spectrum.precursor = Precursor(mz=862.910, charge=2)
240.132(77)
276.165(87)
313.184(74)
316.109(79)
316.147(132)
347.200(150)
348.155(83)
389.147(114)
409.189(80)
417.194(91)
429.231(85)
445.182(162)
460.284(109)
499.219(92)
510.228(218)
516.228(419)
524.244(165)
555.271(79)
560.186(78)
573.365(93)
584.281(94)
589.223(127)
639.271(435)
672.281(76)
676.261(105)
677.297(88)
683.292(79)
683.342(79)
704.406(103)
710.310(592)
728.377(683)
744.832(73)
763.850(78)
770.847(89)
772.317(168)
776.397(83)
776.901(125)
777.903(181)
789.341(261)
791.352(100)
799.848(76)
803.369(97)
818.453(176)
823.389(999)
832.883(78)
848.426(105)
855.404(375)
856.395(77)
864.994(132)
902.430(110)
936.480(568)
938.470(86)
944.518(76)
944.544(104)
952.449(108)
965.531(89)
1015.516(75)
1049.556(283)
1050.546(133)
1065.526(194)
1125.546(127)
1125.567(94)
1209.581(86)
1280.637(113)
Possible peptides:
- TVDEAC(cam)LLLAEYN(deam)GR (90%)
Modifications: carbamidomethylation on C6 and deamidation on N13
Chemical formula: C73H117N19O27S
Theoretical neutral mass: 1723.8087 Da
Intensity explained: 43%
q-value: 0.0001
Observed mass: 1723.805 Da
Order taken from the database: T1-D3, Y12-R15
Peaks accounted for:
240.132(77) "none"
276.165(87) "none"
313.184(74) "none"
316.109(79) "none"
316.147(132) "b_3+"
347.200(150) "none"
348.155(83) "none"
389.147(114) "none"
409.189(80) "none"
417.194(91) "none"
429.231(85) "none"
445.182(162) "none"
460.284(109) "none"
499.219(92) "none"
510.228(218) "y_4+"
516.228(419) "b_5+"
524.244(165) "none"
555.271(79) "none"
560.186(78) "none"
573.365(93) "none"
584.281(94) "none"
589.223(127) "none"
639.271(435) "y_5+"
672.281(76) "none"
676.261(105) "b_6+"
677.297(88) "none"
683.292(79) "none"
683.342(79) "none"
704.406(103) "none"
710.310(592) "y_6+"
728.377(683) "none"
744.832(73) "none"
763.850(78) "none"
770.847(89) "none"
772.317(168) "none"
776.397(83) "none"
776.901(125) "none"
777.903(181) "none"
789.341(261) "b_7+"
791.352(100) "none"
799.848(76) "none"
803.369(97) "y_14-H2O++"
818.453(176) "none"
823.389(999) "y_7+"
832.883(78) "none"
848.426(105) "none"
855.404(375) "none"
856.395(77) "none"
864.994(132) "none"
902.430(110) "b_8+"
936.480(568) "y_8+"
938.470(86) "none"
944.518(76) "none"
944.544(104) "none"
952.449(108) "none"
965.531(89) "none"
1015.516(75) "b_9+"
1049.556(283) "y_9+"
1050.546(133) "none"
1065.526(194) "none"
1125.546(127) "none"
1125.567(94) "none"
1209.581(86) "y_10+"
1280.637(113) "y_11+"

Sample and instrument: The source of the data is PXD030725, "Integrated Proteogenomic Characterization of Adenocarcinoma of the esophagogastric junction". Source species: Homo sapiens. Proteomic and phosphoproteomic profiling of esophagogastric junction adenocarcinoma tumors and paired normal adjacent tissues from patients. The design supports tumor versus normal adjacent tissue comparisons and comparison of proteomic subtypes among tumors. Recorded for this sample: material: esophagogastric junction tissue. Cleaved with trypsin. For these measurements the instrument was autoflex.